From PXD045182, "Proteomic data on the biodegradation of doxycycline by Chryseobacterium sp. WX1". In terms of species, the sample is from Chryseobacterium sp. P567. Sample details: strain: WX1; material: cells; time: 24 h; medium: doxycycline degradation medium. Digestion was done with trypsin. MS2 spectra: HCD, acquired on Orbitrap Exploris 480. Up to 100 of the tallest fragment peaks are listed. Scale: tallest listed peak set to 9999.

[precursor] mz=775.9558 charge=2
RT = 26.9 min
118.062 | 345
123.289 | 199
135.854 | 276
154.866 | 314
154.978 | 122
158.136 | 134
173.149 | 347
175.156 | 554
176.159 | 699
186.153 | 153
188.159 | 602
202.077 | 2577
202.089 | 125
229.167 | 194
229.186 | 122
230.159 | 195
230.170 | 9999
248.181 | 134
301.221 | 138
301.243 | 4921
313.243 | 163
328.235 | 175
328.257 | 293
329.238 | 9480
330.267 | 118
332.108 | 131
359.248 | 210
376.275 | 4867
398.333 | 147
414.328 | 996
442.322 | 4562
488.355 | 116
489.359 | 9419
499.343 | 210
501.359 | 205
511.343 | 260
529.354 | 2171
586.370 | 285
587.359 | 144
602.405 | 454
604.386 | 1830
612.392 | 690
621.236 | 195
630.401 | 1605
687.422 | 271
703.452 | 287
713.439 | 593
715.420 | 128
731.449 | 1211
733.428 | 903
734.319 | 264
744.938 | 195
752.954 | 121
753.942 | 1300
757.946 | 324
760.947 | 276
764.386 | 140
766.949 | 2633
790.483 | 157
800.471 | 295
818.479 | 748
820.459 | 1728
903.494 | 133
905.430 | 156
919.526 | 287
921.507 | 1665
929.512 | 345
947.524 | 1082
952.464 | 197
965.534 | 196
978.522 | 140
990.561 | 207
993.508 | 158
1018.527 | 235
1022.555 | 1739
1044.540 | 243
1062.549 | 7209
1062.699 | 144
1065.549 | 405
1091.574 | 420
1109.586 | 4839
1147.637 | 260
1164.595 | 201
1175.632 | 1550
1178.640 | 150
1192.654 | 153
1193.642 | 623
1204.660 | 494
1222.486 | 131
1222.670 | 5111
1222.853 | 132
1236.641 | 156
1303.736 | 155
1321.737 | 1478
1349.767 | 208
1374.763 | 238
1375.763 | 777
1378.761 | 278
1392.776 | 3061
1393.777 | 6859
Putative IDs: {"(+229.16)-VISTTSEDIK(+229.16)": "99%"}
Mods: a TMT 6/10/11-plex tag on the N-terminus and a TMT 6/10/11-plex tag on K10 | Theoretical neutral mass: 1549.8969 Da | Explained intensity: 76% | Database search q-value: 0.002
Peaks accounted for:
376.275 → y1+ +K(+229.16)
489.359 → y2+ +I
604.386 → y3+ +D
733.428 → y4+ +E
820.459 → y5+ +S
921.507 → y6+ +T
1022.555 → y7+ +T
1109.586 → y8+ +S
1222.670 → y9+ +I
329.238 → b1+ +(+229.16)-V
442.322 → b2+ +I
529.354 → b3+ +S
630.401 → b4+ +T
731.449 → b5+ +T
818.479 → b6+ +S
947.524 → b7+ +E
1062.549 → b8+ +D
1175.632 → b9+ +I
359.248 → y1-NH3+
586.370 → y3-H2O+
587.359 → y3-NH3+
715.420 → y4-H2O+
903.494 → y6-H2O+
1091.574 → y8-H2O+
1204.660 → y9-H2O+
511.343 → b3-H2O+
612.392 → b4-H2O+
713.439 → b5-H2O+
800.471 → b6-H2O+
929.512 → b7-H2O+
1044.540 → b8-H2O+
301.243 → a1+
414.328 → a2+
501.359 → a3+
602.405 → a4+
703.452 → a5+
790.483 → a6+
919.526 → a7+
1147.637 → a9+
766.949 → precursor-H2O++
332.108 → internal SED
230.170 → cleaved tag